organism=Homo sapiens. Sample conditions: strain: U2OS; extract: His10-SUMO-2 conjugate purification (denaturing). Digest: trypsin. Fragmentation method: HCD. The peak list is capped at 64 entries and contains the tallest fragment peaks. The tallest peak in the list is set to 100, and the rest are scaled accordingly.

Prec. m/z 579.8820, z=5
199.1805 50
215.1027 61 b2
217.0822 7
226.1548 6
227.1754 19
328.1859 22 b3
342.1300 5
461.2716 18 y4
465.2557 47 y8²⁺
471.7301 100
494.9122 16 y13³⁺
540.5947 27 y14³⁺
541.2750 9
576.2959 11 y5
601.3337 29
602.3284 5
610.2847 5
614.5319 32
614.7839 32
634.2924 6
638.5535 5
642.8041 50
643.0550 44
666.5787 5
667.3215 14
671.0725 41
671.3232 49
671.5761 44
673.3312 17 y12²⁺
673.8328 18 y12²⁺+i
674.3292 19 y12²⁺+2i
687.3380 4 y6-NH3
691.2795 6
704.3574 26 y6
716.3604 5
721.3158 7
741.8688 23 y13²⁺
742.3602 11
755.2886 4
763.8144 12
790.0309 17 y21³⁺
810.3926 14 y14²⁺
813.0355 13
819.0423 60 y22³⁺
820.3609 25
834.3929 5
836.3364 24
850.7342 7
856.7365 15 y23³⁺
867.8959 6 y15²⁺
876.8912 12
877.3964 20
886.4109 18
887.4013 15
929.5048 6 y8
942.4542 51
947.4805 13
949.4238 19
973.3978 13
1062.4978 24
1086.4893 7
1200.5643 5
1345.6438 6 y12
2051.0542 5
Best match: DVLLSSSSRTDDHHGTEEPKQDTNVK - fairly confident
Elemental formula: C118H191N37O48 | Error: +3.2 ppm | Share of listed intensity explained: 33% | Source protein: Zinc finger protein 281 (ZNF281, Q9Y2X9) | Residues: 194-219 | Observed mass: 2894.374 Da | Stretches of unproven order: D1-V2, S6-D11, G15-E18, P19-K20, T23-K26